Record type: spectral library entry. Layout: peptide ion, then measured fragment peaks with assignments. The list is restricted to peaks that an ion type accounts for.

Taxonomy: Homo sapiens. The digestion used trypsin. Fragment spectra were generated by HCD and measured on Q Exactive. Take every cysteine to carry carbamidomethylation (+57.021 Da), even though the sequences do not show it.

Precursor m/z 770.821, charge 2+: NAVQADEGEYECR
133.043 65 imm(C(cam))
158.092 71 a2
175.119 65 y1
186.087 100 b2
285.155 100 b3
335.150 40 y2
813.309 55 y6
942.356 67 y7
1057.387 62 y8
1128.423 88 y9
1238.484 31 y10-H2O
1239.453 41 y10-NH3
1256.477 92 y10
Estimated confidence: 99%